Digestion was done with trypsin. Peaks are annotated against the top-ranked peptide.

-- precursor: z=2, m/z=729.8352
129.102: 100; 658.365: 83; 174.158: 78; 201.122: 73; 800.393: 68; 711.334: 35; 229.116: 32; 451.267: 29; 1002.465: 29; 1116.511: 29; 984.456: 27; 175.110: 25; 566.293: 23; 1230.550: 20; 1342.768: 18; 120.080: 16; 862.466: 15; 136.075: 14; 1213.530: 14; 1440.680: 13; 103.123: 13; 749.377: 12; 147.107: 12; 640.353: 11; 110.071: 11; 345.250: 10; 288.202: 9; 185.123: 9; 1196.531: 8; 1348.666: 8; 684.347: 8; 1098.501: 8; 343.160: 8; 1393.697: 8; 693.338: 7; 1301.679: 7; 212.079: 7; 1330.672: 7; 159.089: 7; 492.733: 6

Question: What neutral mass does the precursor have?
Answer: Evaluating 2 × (m/z − 1.00728) gives 1457.656 Da.

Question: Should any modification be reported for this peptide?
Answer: Yes, it is modified: oxidation on W5.

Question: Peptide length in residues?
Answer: 11 residues long.

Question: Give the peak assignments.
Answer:
| m/z | ion |
|---|---|
| 288.202 | y2 +LR |
| 451.267 | y3 +Y |
| 566.293 | y4 +D |
| 800.393 | y6 +AY |
| 1002.465 | y7 +W(ox) |
| 1116.511 | y8 +N |
| 1230.550 | y9 +N |
| 229.116 | b2 +DL |
| 343.160 | b3 +N |
| 711.334 | y5-18 |
| 984.456 | y7-18 |
| 492.733 | y7-18^2+ |
| 1098.501 | y8-18 |
| 1213.530 | y9-17 |
| 201.122 | a2 |
| 136.075 | Y immonium |
| 159.089 | W immonium |

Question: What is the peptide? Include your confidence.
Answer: DLNNW(ox)AYDYLR 0.90

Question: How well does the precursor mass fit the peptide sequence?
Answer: The m/z calculates to 729.8360, so the error is -1.2 ppm.

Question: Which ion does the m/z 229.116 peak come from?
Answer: The signal at m/z 229.116 is annotated b2: the first 2 residues (DL), charge 1+.

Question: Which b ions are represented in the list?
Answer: b2 and b3.